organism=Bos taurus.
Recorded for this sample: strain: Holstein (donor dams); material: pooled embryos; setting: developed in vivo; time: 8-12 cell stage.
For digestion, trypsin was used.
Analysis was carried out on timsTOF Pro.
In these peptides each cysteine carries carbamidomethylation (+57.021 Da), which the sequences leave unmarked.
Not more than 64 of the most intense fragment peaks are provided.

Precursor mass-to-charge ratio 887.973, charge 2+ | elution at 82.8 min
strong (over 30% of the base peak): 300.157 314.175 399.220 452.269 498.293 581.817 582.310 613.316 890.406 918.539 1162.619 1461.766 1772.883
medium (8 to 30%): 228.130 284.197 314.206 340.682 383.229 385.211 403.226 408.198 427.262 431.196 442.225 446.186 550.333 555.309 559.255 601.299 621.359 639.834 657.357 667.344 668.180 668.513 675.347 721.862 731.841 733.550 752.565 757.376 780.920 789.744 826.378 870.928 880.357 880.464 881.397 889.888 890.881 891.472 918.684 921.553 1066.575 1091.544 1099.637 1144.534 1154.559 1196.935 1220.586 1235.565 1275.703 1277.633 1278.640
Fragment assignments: y4+ (550.333) | y8+ (918.539) | y10+ (1162.619) | y10++ (581.817) | y11+ (1277.633) | y13+ (1461.766) | y14++ (780.920) | b3+ (314.175) | b4+ (427.262) | b5+ (498.293) | b6+ (613.316) | b11+ (1154.559) | internal VLA (284.197) | internal LAD (300.157) | internal VLAD (399.220)
Best hit: DVVLADPM(ox)PSLAVYLR (secure, 99%)
PTMs: oxidation on M8; Formula: C80H131N19O24S; Theoretical neutral mass: 1773.9335 Da; Cleavages seen: 8 of 15; From protein: Dehydrogenase/reductase SDR family member 7B (DHRS7B, Q3T0R4); Position in protein: 286-301; Taxon: Bos taurus; Observed mass: 1773.931 Da; Residues the ladder does not order: D1-V2, P7-M8, P9-L11, V13-R16